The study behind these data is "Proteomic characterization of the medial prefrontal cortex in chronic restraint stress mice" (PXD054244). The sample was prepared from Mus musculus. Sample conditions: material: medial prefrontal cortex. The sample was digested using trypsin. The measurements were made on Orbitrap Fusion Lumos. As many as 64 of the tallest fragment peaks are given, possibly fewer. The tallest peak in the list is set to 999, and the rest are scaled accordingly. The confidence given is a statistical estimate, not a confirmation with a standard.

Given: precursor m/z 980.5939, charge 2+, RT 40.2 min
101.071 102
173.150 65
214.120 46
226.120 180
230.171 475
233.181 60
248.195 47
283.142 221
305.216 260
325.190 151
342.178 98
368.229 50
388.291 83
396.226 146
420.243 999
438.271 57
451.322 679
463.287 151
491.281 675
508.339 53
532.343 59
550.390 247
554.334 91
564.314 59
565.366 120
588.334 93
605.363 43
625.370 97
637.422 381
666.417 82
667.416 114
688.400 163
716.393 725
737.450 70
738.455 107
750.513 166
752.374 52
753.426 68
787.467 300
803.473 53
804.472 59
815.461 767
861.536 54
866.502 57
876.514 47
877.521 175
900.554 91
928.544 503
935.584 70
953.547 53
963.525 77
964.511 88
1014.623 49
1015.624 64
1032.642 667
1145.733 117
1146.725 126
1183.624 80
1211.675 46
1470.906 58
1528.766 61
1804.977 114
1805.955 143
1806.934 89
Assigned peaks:
| m/z | ion |
|---|---|
| 451.322 | y1 |
| 550.390 | y2 |
| 637.422 | y3 |
| 750.513 | y4 |
| 935.584 | y6 |
| 1032.642 | y7 |
| 1145.733 | y8 |
| 420.243 | b1 |
| 491.281 | b2 |
| 588.334 | b3 |
| 716.393 | b4 |
| 815.461 | b5 |
| 928.544 | b6 |
| 861.536 | y5-NH3 |
| 1014.623 | y7-H2O |
| 1015.624 | y7-NH3 |
| 463.287 | a2 |
| 688.400 | a4 |
| 787.467 | a5 |
| 900.554 | a6 |
| 226.120 | int. PQ |
| 283.142 | int. PGQ |
| 325.190 | int. PQV |
| 396.226 | int. APQV |
| 438.271 | int. PQVL |
| 101.071 | imm. Q |
| 305.216 | cleaved tag |
Call: (tmtpro)-DAPQVLPGQLSVK(tmtpro) (99%)
Monoisotopic mass: 1959.1650 Da
Error: +4.2 ppm
Bonds covered: 11 of 12
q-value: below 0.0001
Taxon: Mus musculus
Measured neutral mass: 1959.173 Da